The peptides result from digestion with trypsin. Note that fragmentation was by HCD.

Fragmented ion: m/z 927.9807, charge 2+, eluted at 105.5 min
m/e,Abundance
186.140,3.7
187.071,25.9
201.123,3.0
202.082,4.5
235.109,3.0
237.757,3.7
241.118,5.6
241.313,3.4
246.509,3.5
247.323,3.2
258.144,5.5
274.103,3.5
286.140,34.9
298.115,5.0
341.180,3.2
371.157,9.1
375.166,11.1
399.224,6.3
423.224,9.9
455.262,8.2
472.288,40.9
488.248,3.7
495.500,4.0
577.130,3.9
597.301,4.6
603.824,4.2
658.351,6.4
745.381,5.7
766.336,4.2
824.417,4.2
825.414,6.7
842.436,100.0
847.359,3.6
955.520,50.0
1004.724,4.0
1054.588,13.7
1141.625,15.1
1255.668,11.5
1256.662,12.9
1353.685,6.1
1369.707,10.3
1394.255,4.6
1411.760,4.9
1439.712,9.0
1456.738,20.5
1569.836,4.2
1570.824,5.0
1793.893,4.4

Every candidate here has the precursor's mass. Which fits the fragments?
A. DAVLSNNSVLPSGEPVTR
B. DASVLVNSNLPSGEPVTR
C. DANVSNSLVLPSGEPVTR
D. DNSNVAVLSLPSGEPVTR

The answer is A. Matching the b and y ions to the spectrum gives 14 for A, 8 for B, 7 for C and 5 for D.

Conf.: 0.99
Fragment assignments: 187.071 = b_2 | 201.123 = internal LS | 202.082 = internal SN | 258.144 = a_3 | 274.103 = internal SGE | 286.140 = b_3 | 371.157 = internal PSGE | 399.224 = b_4 | 455.262 = y_4-NH3 | 472.288 = y_4 | 658.351 = y_6 | 745.381 = y_7 | 825.414 = y_8-NH3 | 842.436 = y_8 | 955.520 = y_9 | 1054.588 = y_10 | 1141.625 = y_11 | 1255.668 = y_12 | 1256.662 = y_12 isotope | 1369.707 = y_13 | 1439.712 = y_14-NH3 | 1456.738 = y_14 | 1569.836 = y_15